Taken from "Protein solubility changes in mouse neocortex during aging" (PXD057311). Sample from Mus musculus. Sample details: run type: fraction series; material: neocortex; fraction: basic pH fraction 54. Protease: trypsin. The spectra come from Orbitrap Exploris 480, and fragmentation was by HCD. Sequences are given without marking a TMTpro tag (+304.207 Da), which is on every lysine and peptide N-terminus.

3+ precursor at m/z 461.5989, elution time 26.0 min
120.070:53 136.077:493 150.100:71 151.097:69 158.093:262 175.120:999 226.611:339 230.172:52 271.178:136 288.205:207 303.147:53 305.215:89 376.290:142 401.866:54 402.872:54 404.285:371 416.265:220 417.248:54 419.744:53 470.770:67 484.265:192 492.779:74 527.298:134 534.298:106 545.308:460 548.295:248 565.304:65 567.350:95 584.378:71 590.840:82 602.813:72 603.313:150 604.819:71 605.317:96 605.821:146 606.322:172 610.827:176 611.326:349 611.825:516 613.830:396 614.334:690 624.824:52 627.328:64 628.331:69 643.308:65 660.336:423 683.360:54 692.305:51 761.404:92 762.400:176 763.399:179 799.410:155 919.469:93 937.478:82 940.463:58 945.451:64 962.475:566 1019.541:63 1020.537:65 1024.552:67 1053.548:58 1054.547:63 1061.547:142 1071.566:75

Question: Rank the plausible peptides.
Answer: VYRDEQLR
Match confidence: near certain, 99%

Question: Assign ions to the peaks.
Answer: immonium Y at 136.077; y1-NH3 at 158.093; y1 at 175.120; y2-NH3 at 271.178; y2 at 288.205; whole tag at 305.215; a1 at 376.290; b1 at 404.285; y3 at 416.265; b4 2+ at 419.744; b5 2+ at 484.265; y4-H2O at 527.298; y4 at 545.308; b6 2+ at 548.295; b2 at 567.350; y5-NH3 at 643.308; y5 at 660.336; y6-NH3 at 799.410; y7-NH3 at 962.475

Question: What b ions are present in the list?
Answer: b1, b2, b4, b5 and b6.

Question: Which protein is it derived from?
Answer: DnaJ homolog subfamily B member 14 (Dnajb14, Q149L6), residues 348 to 355.

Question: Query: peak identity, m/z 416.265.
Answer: m/z 416.265 is y3: the last 3 residues (QLR), charge 1+.